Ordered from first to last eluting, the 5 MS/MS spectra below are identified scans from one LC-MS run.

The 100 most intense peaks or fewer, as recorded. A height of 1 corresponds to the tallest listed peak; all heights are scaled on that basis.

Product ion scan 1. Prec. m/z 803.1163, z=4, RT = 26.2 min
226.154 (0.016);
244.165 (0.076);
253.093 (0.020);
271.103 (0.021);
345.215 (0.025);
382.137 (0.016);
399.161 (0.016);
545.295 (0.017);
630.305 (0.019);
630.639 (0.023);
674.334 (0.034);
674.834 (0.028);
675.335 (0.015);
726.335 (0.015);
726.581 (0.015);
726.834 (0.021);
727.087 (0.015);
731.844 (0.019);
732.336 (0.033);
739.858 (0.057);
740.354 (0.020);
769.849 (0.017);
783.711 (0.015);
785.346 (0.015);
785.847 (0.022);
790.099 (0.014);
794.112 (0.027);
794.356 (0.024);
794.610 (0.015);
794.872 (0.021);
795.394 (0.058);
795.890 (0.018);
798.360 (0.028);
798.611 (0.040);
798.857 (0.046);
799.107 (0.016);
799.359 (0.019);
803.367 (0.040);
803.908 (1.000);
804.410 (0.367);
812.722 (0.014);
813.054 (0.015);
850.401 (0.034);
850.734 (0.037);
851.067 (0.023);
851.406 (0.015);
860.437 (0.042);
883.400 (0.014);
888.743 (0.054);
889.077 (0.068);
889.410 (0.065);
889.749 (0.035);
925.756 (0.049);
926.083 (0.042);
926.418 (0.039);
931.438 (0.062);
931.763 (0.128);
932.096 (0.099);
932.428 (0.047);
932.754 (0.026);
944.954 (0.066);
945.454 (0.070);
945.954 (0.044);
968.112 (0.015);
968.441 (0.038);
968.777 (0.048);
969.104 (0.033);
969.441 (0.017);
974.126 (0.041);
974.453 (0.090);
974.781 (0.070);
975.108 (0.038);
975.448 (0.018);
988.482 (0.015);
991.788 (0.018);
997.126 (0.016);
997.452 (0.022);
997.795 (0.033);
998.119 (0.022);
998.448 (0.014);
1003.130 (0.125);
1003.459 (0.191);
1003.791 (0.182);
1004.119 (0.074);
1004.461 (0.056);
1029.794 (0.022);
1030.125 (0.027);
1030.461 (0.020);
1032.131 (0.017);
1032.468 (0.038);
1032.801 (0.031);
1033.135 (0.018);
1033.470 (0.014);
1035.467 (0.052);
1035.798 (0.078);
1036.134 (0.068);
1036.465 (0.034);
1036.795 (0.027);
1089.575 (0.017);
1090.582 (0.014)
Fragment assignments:
m/z 226.15: y2-H2O
m/z 244.17: y2
m/z 271.10: b3-H2O
m/z 345.22: y3
m/z 399.16: b4-H2O
m/z 545.30: y9^2
m/z 630.31: y16^3
m/z 630.64: y16^3+i
m/z 674.33: y11^2
m/z 674.83: y11^2+i
m/z 675.34: y11^2+2i
m/z 731.84: y12^2
m/z 732.34: y6
m/z 798.36: prec-H2O^4
m/z 798.61: prec-NH3^4
m/z 798.86: prec-NH3^4+i
m/z 799.11: prec-NH3^4+2i
m/z 799.36: prec-NH3^4+3i
m/z 850.40: y22^3
m/z 850.73: y22^3+i
m/z 851.07: y22^3+2i
m/z 851.41: y22^3+3i
m/z 860.44: y7
m/z 888.74: y23^3
m/z 889.08: y23^3+i
m/z 889.41: y23^3+2i
m/z 889.75: y23^3+3i
m/z 931.44: y24^3
m/z 944.95: y16^2
m/z 945.45: y16^2+i
m/z 945.95: y16^2+2i
m/z 974.13: y25^3
m/z 974.45: y25^3+i
m/z 974.78: y25^3+2i
m/z 975.11: y25^3+3i
m/z 988.48: y17^2
m/z 1003.13: y26^3
m/z 1003.46: y26^3+i
m/z 1003.79: y26^3+2i
m/z 1004.12: y26^3+3i
m/z 1032.13: y27^3
m/z 1032.47: y27^3+i
m/z 1032.80: y27^3+2i
m/z 1033.14: y27^3+3i
m/z 1089.58: y9
m/z 1090.58: y9+i
Putative peptide: NSSQQDNSSRESPSLEDEETKKEEETPK selected as M+1 (confidence 90%)
Calculated mass: 3207.4287 Da
Species: Homo sapiens
Residues whose order the peaks leave open: N7-E11, P13-E16, T20-K21, P27-K28

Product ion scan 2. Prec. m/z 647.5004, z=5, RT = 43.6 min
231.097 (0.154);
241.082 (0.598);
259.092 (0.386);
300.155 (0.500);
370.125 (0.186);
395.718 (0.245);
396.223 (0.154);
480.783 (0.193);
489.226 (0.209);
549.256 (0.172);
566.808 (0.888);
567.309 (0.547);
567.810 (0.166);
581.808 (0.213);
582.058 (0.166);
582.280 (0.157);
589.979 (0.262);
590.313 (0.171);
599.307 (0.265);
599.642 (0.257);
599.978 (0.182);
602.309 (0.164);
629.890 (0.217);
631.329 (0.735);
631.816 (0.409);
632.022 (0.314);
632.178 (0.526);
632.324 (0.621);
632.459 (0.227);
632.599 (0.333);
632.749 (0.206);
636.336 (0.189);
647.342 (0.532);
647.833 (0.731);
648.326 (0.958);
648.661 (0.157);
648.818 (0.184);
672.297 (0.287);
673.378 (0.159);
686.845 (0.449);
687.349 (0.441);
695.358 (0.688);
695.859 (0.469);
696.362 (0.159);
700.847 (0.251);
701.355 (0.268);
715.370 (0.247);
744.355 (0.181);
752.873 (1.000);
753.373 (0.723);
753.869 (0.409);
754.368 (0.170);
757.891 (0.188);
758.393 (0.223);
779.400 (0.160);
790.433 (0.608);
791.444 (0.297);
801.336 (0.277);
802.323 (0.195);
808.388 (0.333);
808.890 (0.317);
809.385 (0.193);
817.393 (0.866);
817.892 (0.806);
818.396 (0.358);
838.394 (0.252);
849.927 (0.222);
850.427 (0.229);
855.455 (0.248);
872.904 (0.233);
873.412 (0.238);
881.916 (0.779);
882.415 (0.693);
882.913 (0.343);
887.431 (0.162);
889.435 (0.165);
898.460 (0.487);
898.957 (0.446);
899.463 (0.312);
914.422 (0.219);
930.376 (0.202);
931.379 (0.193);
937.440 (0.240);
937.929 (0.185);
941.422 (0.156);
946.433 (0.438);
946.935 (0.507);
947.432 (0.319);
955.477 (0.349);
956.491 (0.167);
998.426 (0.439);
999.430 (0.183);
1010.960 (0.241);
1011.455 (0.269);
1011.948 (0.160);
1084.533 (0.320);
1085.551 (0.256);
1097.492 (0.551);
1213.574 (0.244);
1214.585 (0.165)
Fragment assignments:
m/z 300.16: b3
m/z 480.78: y8^2
m/z 566.81: y10^2
m/z 567.31: y10^2+i
m/z 567.81: y10^2+2i
m/z 631.33: y11^2
m/z 686.85: y12-NH3^2
m/z 687.35: y12-NH3^2+i
m/z 695.36: y12^2
m/z 695.86: y12^2+i
m/z 696.36: y12^2+2i
m/z 744.36: y13-NH3^2
m/z 752.87: y13^2
m/z 753.37: y13^2+i
m/z 753.87: y13^2+2i
m/z 754.37: y13^2+3i
m/z 808.39: y14-H2O^2
m/z 808.89: y14-H2O^2+i
m/z 809.39: y14-H2O^2+2i
m/z 817.39: y14^2
m/z 817.89: y14^2+i
m/z 818.40: y14^2+2i
m/z 872.90: y15-H2O^2
m/z 873.41: y15-H2O^2+i
m/z 881.92: y15^2
m/z 882.42: y15^2+i
m/z 882.91: y15^2+2i
m/z 937.44: y16-H2O^2
m/z 937.93: y16-NH3^2
m/z 946.43: y16^2
m/z 946.94: y16^2+i
m/z 947.43: y16^2+2i
m/z 955.48: b8
m/z 1010.96: y17^2
m/z 1011.46: y17^2+i
m/z 1084.53: b9
m/z 1213.57: b10
m/z 1214.59: b10+i
Putative peptide: ADLLQREEEEEEEEDQEGDRETTIRGK (confidence 99%)
Calculated mass: 3232.4604 Da
Species: Homo sapiens
Residues whose order the peaks leave open: A1-L3, L4-E8, G18-D19, R20-K27

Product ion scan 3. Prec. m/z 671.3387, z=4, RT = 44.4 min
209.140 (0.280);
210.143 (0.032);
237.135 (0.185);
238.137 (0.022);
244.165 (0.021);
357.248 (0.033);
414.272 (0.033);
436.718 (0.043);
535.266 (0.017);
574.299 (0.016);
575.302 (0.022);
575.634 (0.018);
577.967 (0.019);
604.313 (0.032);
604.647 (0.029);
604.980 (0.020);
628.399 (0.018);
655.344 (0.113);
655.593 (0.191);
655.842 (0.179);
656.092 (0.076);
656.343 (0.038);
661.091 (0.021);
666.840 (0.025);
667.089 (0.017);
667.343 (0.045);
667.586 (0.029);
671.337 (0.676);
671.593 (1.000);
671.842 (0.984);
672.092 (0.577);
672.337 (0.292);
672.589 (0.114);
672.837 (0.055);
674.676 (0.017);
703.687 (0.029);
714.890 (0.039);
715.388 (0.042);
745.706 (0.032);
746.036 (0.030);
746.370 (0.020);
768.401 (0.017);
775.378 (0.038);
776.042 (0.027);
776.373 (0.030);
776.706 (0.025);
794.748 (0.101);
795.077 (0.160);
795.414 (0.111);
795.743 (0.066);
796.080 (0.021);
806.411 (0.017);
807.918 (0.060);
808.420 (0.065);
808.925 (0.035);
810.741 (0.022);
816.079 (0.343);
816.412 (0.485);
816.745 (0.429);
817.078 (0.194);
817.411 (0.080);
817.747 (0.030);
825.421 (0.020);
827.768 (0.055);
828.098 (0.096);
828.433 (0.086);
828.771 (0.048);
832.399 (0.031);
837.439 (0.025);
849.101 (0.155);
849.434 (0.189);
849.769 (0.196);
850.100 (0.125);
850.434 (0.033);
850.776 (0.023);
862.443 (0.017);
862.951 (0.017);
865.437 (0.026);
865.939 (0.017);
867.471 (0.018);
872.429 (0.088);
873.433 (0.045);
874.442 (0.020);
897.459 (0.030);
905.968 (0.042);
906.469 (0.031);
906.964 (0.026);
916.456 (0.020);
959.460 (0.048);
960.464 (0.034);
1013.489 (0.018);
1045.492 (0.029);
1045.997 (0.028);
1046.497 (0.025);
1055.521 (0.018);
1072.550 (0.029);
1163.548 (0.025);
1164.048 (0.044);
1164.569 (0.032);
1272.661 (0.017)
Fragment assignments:
m/z 209.14: a2
m/z 210.14: a2+i
m/z 237.14: b2
m/z 238.14: b2+i
m/z 357.25: y3
m/z 414.27: y4
m/z 436.72: y9^2
m/z 574.30: y5
m/z 575.30: b16^3
m/z 575.63: b16^3+i
m/z 604.31: b17^3
m/z 604.65: b17^3+i
m/z 604.98: b17^3+2i
m/z 655.34: prec-CH4SO^4
m/z 655.59: prec-CH4SO^4+i
m/z 655.84: prec-CH4SO^4+2i
m/z 656.09: prec-CH4SO^4+3i
m/z 666.84: prec-H2O^4
m/z 667.09: prec-NH3^4
m/z 667.34: prec-NH3^4+i
m/z 671.34: prec^4
m/z 671.59: prec^4+i
m/z 671.84: prec^4+2i
m/z 672.09: prec^4+3i
m/z 674.68: b20^3
m/z 703.69: b21^3
m/z 714.89: y14^2
m/z 715.39: y14^2+i
m/z 775.38: y8
m/z 776.04: b23^3
m/z 776.37: b23^3+i
m/z 776.71: b23^3+2i
m/z 807.92: y16^2
m/z 808.42: y16^2+i
m/z 808.93: y16^2+2i
m/z 816.08: y24^3
m/z 816.41: y24^3+i
m/z 816.75: y24^3+2i
m/z 817.08: y24^3+3i
m/z 849.10: y25^3
m/z 849.43: y25^3+i
m/z 849.77: y25^3+2i
m/z 850.10: y25^3+3i
m/z 862.44: b16^2
m/z 862.95: b16^2+i
m/z 865.44: y17^2
m/z 865.94: y17^2+i
m/z 872.43: y9
m/z 873.43: y9+i
m/z 874.44: y9+2i
m/z 897.46: b17-NH3^2
m/z 905.97: b17^2
m/z 906.47: b17^2+i
m/z 906.96: b17^2+2i
m/z 959.46: y10
m/z 960.46: y10+i
m/z 1072.55: y11
m/z 1163.55: b23^2
m/z 1164.05: b23^2+i
m/z 1272.66: y13
Putative peptide: HVGGRVM[+15.9949]VTDADRSILSPGGSC[+57.0215]GPIK (confidence 90%)
Calculated mass: 2681.3378 Da
Species: Homo sapiens
Residues whose order the peaks leave open: G3-T9, A11-D12, S14-I15, P24-K26

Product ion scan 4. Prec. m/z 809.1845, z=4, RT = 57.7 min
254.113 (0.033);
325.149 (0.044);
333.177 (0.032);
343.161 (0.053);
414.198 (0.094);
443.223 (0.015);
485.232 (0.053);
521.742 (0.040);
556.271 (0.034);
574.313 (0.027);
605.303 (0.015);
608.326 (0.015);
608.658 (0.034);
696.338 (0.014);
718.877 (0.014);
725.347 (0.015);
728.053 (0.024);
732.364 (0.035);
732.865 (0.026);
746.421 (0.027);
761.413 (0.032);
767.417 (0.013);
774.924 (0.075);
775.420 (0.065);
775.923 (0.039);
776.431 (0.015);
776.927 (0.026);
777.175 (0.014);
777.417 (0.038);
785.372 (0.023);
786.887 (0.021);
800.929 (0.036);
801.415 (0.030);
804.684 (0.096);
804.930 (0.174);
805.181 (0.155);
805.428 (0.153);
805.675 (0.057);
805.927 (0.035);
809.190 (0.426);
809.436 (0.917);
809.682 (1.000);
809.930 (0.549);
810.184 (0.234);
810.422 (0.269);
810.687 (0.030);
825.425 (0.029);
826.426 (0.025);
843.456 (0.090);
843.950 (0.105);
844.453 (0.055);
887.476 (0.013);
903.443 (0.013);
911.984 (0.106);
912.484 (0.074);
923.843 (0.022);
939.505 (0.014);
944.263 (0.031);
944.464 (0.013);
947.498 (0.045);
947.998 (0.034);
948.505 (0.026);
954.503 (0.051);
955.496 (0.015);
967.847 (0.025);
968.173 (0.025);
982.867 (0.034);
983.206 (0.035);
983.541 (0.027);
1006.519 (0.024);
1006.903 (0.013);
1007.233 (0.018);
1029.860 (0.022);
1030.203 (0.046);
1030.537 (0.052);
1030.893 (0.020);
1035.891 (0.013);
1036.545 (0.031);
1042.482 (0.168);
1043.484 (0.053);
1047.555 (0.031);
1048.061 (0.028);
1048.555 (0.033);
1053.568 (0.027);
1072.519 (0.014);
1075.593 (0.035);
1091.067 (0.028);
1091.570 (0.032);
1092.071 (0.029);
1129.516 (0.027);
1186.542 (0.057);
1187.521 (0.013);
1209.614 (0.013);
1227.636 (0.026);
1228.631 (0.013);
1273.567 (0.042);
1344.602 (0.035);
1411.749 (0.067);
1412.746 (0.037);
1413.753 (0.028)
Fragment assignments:
m/z 333.18: y3
m/z 343.16: int SAPS
m/z 443.22: y4-H2O
m/z 574.31: y5
m/z 608.33: y15^3
m/z 804.68: prec-H2O^4
m/z 804.93: prec-NH3^4
m/z 805.18: prec-NH3^4+i
m/z 805.43: prec-NH3^4+2i
m/z 805.68: prec-NH3^4+3i
m/z 825.43: y7
m/z 826.43: y7+i
m/z 843.46: y14^2
m/z 843.95: y14^2+i
m/z 844.45: y14^2+2i
m/z 887.48: b24^3
m/z 911.98: y15^2
m/z 912.48: y15^2+i
m/z 947.50: y16^2
m/z 948.00: y16^2+i
m/z 948.51: y16^2+2i
m/z 954.50: b9
m/z 967.85: b26^3
m/z 968.17: b26^3+i
m/z 982.87: y26^3
m/z 983.21: y26^3+i
m/z 983.54: y26^3+2i
m/z 1029.86: b28^3
m/z 1030.20: b28^3+i
m/z 1030.54: b28^3+2i
m/z 1036.55: b10-NH3
m/z 1047.56: y18^2
m/z 1048.06: y18^2+i
m/z 1048.56: y18^2+2i
m/z 1053.57: b10
m/z 1091.07: y19^2
m/z 1091.57: y19^2+i
m/z 1092.07: y19^2+2i
m/z 1209.61: b12-H2O
m/z 1227.64: b12
m/z 1228.63: b12+i
m/z 1411.75: b14
m/z 1412.75: b14+i
m/z 1413.75: b14+2i
Putative peptide: ESAPSRIVNVSSLAHHLGRIHFHNLQGEK (confidence 99%)
Calculated mass: 3232.6966 Da
Species: Homo sapiens
Residues whose order the peaks leave open: E1-A3, P4-N9, H16-F22, H23-N24, L25-Q26, G27-E28

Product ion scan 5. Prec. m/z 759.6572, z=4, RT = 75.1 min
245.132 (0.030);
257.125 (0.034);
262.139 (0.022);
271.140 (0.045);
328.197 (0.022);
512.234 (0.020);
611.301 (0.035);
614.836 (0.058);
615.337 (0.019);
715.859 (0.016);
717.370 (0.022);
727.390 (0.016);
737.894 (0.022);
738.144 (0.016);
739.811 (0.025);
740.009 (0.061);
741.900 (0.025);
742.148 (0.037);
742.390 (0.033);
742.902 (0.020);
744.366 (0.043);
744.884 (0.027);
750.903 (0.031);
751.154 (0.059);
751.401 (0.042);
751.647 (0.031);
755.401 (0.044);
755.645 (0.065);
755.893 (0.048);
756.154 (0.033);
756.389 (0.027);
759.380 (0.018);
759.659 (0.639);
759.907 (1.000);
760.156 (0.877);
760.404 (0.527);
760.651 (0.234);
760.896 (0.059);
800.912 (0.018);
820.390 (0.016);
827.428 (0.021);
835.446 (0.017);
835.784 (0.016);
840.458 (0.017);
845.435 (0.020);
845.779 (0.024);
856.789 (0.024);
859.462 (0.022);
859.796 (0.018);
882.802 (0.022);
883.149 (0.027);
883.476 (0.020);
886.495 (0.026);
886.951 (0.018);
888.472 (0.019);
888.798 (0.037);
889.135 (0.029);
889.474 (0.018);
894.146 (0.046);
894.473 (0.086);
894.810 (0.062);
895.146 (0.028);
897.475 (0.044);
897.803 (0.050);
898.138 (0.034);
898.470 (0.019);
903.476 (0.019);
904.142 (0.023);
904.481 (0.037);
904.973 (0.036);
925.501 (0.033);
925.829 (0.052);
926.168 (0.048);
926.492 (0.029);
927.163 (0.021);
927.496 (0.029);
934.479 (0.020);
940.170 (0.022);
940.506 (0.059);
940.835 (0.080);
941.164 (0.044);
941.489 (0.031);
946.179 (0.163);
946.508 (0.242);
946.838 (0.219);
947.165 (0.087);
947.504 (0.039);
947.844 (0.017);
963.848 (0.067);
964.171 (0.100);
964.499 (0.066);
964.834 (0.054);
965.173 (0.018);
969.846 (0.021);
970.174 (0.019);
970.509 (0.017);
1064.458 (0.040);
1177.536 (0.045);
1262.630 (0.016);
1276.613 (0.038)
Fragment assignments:
m/z 257.13: b3
m/z 262.14: y2
m/z 271.14: int AAQ
m/z 614.84: y11^2
m/z 615.34: y11^2+i
m/z 717.37: b20^3
m/z 741.90: y27^4
m/z 742.15: y27^4+i
m/z 755.40: prec-NH3^4
m/z 755.65: prec-NH3^4+i
m/z 755.89: prec-NH3^4+2i
m/z 759.66: prec^4
m/z 759.91: prec^4+i
m/z 760.16: prec^4+2i
m/z 760.40: prec^4+3i
m/z 835.45: b23^3
m/z 835.78: b23^3+i
m/z 882.80: b25^3
m/z 886.50: y8
m/z 894.15: y24^3
m/z 894.47: y24^3+i
m/z 894.81: y24^3+2i
m/z 895.15: y24^3+3i
m/z 925.50: b26^3
m/z 925.83: b26^3+i
m/z 926.17: b26^3+2i
m/z 946.18: y26^3
m/z 946.51: y26^3+i
m/z 946.84: y26^3+2i
m/z 947.17: y26^3+3i
m/z 963.85: b27^3
Putative peptide: AQGVLAAQARAEQLRDEARDLLQAAQDK (confidence 90%)
Calculated mass: 3034.5908 Da
Species: Homo sapiens
Residues whose order the peaks leave open: L5-E17, A18-D20, L21-Q23

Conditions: The biological material was derived from Homo sapiens. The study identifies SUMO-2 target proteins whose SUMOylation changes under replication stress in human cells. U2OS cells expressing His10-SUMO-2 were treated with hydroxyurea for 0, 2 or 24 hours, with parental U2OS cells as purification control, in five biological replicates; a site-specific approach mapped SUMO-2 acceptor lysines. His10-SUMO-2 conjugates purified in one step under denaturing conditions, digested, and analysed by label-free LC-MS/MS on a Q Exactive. Conditions of this sample: strain: U2OS; treatment: hydroxyurea; time: 24 h; extract: His10-SUMO-2 conjugate purification (denaturing). Digest: trypsin. Peptide fragmentation: HCD.